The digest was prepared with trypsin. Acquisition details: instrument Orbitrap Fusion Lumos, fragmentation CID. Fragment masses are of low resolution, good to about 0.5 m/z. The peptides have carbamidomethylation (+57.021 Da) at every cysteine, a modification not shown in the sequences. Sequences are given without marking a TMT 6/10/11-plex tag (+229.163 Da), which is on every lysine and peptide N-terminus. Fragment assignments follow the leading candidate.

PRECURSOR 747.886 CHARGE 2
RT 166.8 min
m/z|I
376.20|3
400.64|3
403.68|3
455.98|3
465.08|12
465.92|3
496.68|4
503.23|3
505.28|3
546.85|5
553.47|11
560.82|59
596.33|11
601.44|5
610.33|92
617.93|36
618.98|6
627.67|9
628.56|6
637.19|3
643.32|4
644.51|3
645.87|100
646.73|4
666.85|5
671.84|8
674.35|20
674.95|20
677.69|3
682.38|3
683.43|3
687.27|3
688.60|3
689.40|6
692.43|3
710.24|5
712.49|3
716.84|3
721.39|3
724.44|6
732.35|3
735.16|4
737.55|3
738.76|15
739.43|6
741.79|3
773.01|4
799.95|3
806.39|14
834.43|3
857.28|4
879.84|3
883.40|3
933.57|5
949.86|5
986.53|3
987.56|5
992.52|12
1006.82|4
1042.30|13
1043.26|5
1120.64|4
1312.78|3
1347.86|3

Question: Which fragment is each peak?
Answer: y4 at 503.23, b3 at 553.47, b8²⁺ at 560.82, b4 at 610.33, b10²⁺ at 645.87, parent-H2O²⁺ at 738.76, b6 at 806.39, b7 at 992.52, b8 at 1120.64

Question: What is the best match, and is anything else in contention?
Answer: GHEGPVWQVAW
Certainty: confident

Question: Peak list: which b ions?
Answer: b3, b4, b6, b7, b8 and b10.

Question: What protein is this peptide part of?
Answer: Protein SEC13 homolog (Sec13, Q5XFW8), residues 55 to 65 (other genes whose proteins hold it: 1).

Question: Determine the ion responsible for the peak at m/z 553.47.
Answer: The ion b3 gives the peak at m/z 553.47; it corresponds to the first 3 residues (GHE), charge 1+.